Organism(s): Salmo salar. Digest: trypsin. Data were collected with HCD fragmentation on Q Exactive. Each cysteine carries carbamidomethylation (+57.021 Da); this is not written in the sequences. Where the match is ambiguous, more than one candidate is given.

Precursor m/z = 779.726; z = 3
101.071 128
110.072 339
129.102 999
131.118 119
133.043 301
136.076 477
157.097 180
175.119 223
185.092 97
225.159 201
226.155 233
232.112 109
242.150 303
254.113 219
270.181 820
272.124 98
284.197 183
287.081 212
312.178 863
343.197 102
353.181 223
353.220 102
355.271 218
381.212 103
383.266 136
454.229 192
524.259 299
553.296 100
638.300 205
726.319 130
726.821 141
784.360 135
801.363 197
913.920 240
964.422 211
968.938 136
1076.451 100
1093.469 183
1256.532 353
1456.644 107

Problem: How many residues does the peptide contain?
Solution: Its length is 20 residues.

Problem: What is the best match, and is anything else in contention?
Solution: VGLLQPSSVTVYEYYNPDHR - 90%

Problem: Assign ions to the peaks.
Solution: 101.07 is immonium Q, 110.07 is immonium H, 129.10 is a2, 136.08 is immonium Y, 157.10 is b2, 175.12 is y1, 185.09 is internal PS, 242.15 is internal LQ, 254.11 is internal PSS-H2O, 270.18 is b3, 272.12 is internal PSS, 284.20 is internal GLL, 312.18 is y2, 355.27 is a4, 383.27 is b4, 524.26 is y4, 638.30 is y5, 801.36 is y6, 913.92 is y15^2, 964.42 is y7, 968.94 is y16-H2O^2, 1076.45 is y8-NH3, 1093.47 is y8, 1256.53 is y9, 1456.64 is y11

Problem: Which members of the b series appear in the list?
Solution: b2, b3 and b4.

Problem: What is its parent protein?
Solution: Venom factor isoform X1 (LOC106592053, A0ABM3DZ83), residues 1575 to 1594.